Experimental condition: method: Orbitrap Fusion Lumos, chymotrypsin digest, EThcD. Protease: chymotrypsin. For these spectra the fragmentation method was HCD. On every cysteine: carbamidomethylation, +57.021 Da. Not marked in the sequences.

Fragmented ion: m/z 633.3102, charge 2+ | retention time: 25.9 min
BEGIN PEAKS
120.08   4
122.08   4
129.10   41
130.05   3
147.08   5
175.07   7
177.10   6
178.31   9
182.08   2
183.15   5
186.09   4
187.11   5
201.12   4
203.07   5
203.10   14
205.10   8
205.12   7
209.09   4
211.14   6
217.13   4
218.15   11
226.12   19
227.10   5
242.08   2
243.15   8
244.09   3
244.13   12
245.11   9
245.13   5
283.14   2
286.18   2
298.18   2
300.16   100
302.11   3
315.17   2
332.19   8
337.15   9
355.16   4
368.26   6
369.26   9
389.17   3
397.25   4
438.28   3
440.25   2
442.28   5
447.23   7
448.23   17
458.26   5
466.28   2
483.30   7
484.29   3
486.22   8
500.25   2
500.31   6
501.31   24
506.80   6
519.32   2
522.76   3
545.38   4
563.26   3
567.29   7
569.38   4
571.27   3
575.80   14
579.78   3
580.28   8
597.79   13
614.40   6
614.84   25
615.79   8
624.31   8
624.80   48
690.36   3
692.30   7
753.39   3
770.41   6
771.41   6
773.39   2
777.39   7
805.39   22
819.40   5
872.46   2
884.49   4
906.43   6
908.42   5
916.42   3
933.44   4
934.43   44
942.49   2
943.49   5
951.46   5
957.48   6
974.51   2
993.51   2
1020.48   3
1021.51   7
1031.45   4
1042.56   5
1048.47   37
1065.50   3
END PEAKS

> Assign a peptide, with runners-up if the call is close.
1. DSGFREIENKA (prob. 99%)

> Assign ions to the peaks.
- prec-NH3++, 624.80
- b8, 934.43
- b9, 1048.47
- b7, 805.39
- int(SGFR), 448.23
- y10++, 575.80
- y2, 218.15
- y3, 332.19
- b10-NH3++, 580.28
- prec-H2O++, 624.31
- int(EIEN), 486.22
- a7, 777.39
- a2, 175.07
- b6, 692.30
- y10-NH3++, 567.29
- a8, 906.43
- b2, 203.07
- b9-NH3, 1031.45
- imm(F), 120.08
- y2-NH3, 201.12
- b10-H2O++, 579.78
- a9, 1020.48
- b8-H2O, 916.42
- b5, 563.26
- y3-NH3, 315.17
- b3-H2O, 242.08

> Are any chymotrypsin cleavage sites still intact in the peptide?
1, namely after F4.

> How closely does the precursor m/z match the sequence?
Against the calculated m/z of 633.3097, the error is +0.8 ppm.